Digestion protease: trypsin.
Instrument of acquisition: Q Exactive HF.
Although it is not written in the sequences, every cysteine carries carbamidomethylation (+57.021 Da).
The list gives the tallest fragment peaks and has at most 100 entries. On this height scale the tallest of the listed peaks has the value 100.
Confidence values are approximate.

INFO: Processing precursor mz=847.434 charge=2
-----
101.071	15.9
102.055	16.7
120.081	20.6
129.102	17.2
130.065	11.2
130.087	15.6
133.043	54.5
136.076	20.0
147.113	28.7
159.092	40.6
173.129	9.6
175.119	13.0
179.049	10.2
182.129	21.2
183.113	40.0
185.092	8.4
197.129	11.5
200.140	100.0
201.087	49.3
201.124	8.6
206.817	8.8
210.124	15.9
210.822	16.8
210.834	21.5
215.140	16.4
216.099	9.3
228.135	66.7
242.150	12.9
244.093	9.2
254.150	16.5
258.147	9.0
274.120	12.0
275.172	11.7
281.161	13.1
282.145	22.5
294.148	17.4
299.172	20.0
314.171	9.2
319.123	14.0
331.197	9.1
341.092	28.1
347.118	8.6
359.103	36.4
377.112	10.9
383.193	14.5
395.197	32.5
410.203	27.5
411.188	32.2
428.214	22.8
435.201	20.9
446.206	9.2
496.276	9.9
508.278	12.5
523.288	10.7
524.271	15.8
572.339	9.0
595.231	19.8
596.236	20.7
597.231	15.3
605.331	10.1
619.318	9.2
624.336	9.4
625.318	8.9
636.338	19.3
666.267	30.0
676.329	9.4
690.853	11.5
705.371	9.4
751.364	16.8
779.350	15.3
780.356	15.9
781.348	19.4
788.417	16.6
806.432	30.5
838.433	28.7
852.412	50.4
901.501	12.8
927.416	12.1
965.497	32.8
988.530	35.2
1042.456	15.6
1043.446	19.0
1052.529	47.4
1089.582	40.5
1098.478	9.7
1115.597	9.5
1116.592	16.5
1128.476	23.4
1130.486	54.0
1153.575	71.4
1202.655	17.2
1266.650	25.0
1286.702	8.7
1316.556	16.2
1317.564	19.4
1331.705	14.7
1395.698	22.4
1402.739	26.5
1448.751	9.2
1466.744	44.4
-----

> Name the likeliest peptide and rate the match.
1. QVAELTSITDQLTM[+15.9949]K [0.99]

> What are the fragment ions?
a1 (101.071), imm(E) (102.055), y1-H2O (129.102), y1-NH3 (130.087), y1 (147.113), internal-SI-CO (173.129), internal-SI-H2O (183.113), internal-LT-H2O (197.129), a2 (200.140), internal-AE (201.087), internal-SI (201.124), b2-H2O (210.124), internal-LT (215.140), internal-DQ-CO (216.099), b2 (228.135), internal-QL (242.150), internal-DQ (244.093), b3-H2O (281.161), b3-NH3 (282.145), y2 (294.148), b3 (299.172), internal-AEL (314.171), y3-CH4SO (331.197), y3 (395.197), b4-H2O (410.203), b4-NH3 (411.188), b4 (428.214), y4 (508.278), b5-H2O (523.288), b5-NH3 (524.271), y5-CH4SO (572.339), y5-NH3 (619.318), b6-H2O (624.336), b6-NH3 (625.318), y5 (636.338), y6 (751.364), y7-CH4SO (788.417), p-H2O²⁺ (838.433), y7 (852.412), y8-CH4SO (901.501), y8 (965.497), y9-CH4SO (988.530), y9 (1052.529), y10-CH4SO (1089.582), y10 (1153.575), y11-CH4SO (1202.655), y11 (1266.650), y12-CH4SO (1331.705), y12 (1395.698), y13-CH4SO (1402.739), y13 (1466.744)

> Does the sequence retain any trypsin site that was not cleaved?
None present.

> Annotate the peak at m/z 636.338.
The identity of the m/z 636.338 peak is y5: the last 5 residues (QLTMK), charge 1+.

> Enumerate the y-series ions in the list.
y1, y2, y3, y4, y5, y6, y7, y8, y9, y10, y11, y12 and y13.